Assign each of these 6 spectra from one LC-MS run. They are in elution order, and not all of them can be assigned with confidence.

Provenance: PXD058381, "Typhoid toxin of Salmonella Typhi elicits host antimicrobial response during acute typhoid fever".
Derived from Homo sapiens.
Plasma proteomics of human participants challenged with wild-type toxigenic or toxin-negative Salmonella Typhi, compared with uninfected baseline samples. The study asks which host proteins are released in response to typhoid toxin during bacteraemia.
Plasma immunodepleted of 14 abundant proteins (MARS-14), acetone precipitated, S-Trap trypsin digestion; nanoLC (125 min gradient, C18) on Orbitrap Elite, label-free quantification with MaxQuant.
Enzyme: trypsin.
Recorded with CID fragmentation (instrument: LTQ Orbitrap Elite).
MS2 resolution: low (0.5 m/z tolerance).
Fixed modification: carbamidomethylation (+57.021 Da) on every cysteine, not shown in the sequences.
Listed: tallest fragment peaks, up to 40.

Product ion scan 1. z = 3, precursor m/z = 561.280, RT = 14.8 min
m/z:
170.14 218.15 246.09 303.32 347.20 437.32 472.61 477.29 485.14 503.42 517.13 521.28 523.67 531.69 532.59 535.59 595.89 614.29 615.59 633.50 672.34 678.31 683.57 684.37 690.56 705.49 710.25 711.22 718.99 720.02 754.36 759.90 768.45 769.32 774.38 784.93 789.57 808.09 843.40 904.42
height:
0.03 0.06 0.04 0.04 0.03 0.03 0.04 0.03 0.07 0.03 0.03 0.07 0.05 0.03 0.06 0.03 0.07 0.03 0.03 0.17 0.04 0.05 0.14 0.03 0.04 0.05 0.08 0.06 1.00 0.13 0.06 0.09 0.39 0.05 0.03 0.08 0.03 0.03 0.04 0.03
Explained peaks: y(13)^2 or b(13)^2 = 718.99; b(14)^2 = 768.45; y(12)^2 = 683.57; a(2) = 218.15; y(3) = 303.32; b(12)^2 = 690.56
Putative peptide: NMATRPYSIHAHGVQ - 0.50

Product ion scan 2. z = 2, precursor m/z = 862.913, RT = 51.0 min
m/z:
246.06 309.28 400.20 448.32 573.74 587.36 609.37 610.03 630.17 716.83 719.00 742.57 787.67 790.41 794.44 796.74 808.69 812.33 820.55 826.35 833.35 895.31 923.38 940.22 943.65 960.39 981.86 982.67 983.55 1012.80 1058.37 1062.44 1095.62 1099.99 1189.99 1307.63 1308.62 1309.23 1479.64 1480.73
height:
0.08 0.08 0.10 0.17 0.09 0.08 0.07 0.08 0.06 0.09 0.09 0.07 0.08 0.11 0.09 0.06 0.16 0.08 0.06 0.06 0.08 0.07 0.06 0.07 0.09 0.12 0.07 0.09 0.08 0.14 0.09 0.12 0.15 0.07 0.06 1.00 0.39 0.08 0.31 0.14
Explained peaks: y(12) = 1307.63; y(12) M+1 = 1308.62; b(13) = 1479.64; y(4) = 448.32; y(10) = 1095.62; b(13) M+1 = 1480.73; b(3)-H2O = 400.20; y(9) = 982.67; b(10)-H2O^2 = 573.74; y(2) = 246.06; b(7)-H2O = 812.33; b(5) = 630.17
Putative peptide: [Formyl]-CTKPDLSNGYISDVK - 0.35

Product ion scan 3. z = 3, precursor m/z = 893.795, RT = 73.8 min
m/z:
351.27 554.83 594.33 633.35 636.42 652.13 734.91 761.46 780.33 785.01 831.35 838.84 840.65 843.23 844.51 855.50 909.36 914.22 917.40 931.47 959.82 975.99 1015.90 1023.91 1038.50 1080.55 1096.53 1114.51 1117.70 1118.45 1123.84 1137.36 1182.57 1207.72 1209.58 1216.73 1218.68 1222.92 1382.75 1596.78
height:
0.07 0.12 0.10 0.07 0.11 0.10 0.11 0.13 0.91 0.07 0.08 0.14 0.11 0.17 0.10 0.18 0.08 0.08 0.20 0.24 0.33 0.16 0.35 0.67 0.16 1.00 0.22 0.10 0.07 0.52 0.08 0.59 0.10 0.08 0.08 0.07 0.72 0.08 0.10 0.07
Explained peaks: y(20)^2 = 1080.55; y(11) = 1218.68; y(19)^2 = 1023.91; y(21)^2 = 1137.36; y(18)^2 = 959.82; y(17)^2 = 931.47; b(8) = 917.40; y(23)^3 = 855.50; b(6) = 761.46; y(15)^3 = 554.83; b(17)^3 = 636.42; b(20)-H2O^2 or b(20)-NH3^2 = 1114.51; y(22)-H2O^2 = 1209.58; b(5) = 633.35
Putative peptide: DKYILQGVTSWGLGCARPNKPGVY - 0.90
Calculated monoisotopic mass: 2678.3639 Da

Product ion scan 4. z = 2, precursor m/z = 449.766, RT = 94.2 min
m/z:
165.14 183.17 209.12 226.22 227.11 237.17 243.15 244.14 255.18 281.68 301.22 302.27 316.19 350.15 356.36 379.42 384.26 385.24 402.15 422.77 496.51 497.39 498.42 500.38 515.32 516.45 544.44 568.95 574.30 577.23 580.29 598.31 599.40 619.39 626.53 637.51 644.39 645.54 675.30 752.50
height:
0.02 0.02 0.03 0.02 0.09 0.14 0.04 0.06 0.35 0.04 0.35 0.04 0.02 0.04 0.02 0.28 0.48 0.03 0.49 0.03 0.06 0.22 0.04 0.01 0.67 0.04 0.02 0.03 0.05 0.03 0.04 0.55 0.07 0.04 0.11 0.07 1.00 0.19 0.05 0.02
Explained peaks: y(6) = 644.39; y(5) = 515.32; b(5) = 598.31; y(4) = 402.15; b(3) = 384.26; b(2) = 255.18; y(3) = 301.22; y(7)^2 = 379.42; b(4) = 497.39; y(6) M+1 = 645.54; b(2)-H2O = 237.17; a(2) or y(2)-NH3 = 227.11; b(5) M+1 = 599.40; b(6)-H2O = 637.51; y(2) = 244.14; y(5) M+1 = 516.45; b(4) M+1 = 498.42; b(5)-H2O = 580.29; a(3) = 356.36; y(2)-H2O = 226.22; b(7) = 752.50
Putative peptide: [Formyl]-LLELTGPK - 0.90
Calculated monoisotopic mass: 897.5171 Da | From protein: Alpha-1B-glycoprotein (A1BG, P04217)

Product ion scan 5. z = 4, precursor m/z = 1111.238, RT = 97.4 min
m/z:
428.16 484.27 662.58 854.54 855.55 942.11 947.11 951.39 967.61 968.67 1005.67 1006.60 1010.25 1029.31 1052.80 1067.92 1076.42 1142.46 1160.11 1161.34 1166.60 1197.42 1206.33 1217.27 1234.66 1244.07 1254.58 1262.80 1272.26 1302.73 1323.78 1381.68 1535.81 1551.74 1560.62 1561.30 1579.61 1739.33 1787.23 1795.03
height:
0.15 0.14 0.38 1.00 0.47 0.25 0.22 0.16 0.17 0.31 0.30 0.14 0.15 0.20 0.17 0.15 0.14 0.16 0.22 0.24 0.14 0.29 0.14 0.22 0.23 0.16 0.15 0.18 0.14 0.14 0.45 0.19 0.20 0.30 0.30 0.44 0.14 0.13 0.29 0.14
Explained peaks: y(7) = 854.54; y(7) M+1 = 855.55; y(11) = 1323.78; y(28)^2 = 1561.30; y(11)^2 = 662.58; b(18)^2 = 1005.67; b(29)^2 = 1560.62; y(17)^2 = 942.11; b(11) = 1234.66; y(22)^2 = 1217.27; y(8) = 967.61; y(7)^2 = 428.16; y(21)^2 = 1166.60; y(8)^2 = 484.27; b(33)^2 = 1795.03
Putative peptide: QMLCTCLGNGVSCQETAVTQTYGGNSN[Deamidated]GEPCVLPFTYNGR - 0.35; else QMLCTCLGNGVSCQETAVTQTYGGN[Deamidated]SNGEPCVLPFTYNGR - 0.10; else QMLCTCLGN[Deamidated]GVSCQETAVTQTYGGNSNGEPCVLPFTYNGR - 0.05

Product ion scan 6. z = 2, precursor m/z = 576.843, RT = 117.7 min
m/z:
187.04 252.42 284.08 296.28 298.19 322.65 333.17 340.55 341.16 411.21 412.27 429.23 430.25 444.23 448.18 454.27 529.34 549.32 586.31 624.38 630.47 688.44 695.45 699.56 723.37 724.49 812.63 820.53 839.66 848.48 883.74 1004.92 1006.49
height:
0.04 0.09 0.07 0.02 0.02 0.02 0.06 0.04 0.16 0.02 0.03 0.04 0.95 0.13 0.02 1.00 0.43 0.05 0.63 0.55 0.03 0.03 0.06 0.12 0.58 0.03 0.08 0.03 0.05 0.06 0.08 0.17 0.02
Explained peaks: b(4) = 454.27; y(3) = 430.25; y(5) = 586.31; b(7) = 723.37; b(6) = 624.38; y(4) = 529.34; b(3) = 341.16; y(6) = 699.56; y(7) = 812.63; y(2) = 333.17; a(7) = 695.45; b(5)-H2O = 549.32; b(7) M+1 = 724.49; b(8) = 820.53; y(3)-H2O = 412.27; b(9) = 1006.49
Putative peptide: [Formyl]-LQAILGVPWK - 0.90
Calculated monoisotopic mass: 1151.6703 Da | From protein: Angiotensinogen (AGT, P01019)